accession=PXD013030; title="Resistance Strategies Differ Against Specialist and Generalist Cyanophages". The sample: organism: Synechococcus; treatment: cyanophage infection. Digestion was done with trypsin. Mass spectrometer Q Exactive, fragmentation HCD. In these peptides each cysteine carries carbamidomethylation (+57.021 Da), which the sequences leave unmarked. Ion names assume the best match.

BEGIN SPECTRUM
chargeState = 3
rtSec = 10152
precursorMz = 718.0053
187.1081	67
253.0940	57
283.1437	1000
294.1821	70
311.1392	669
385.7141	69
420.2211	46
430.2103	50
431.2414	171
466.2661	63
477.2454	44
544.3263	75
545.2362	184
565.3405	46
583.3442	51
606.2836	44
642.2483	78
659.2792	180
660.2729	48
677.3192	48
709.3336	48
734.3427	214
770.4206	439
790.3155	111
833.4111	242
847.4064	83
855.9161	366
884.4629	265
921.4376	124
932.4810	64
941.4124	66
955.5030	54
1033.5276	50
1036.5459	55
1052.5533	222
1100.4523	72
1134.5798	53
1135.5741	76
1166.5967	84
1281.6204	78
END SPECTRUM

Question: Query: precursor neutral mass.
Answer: The expression (m/z − 1.00728) × 3 evaluates to 2150.994 Da.

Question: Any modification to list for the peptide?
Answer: No, none to report.

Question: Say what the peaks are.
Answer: 294.1821 is y2 +FK, 431.2414 is y3 +H, 544.3263 is y4 +I, 770.4206 is y6 +PE, 385.7141 is y6^2+, 884.4629 is y7 +N, 955.5030 is y8 +A, 1052.5533 is y9 +P, 1166.5967 is y10 +N, 1281.6204 is y11 +D, 855.9161 is y15^2+, 921.4376 is y16^2+ +M, 311.1392 is b2 +YF, 1100.4523 is b9, 847.4064 is y15-17^2+, 283.1437 is a2, 430.2103 is PGQF internal, 477.2454 is PEIH internal, 545.2362 is PGQFD internal, 659.2792 is PGQFDN internal

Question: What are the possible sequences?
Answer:
- YFMPGQFDNPANPEIHFK	high

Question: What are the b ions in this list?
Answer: b2 and b9.

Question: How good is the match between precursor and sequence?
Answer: The mass error is +2.6 ppm, as the calculated m/z is 718.0034.

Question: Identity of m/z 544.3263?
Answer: m/z 544.3263: y4, the last 4 residues (IHFK), charge 1+.

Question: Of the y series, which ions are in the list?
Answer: y2, y3, y4, y6, y7, y8, y9, y10, y11, y15 and y16.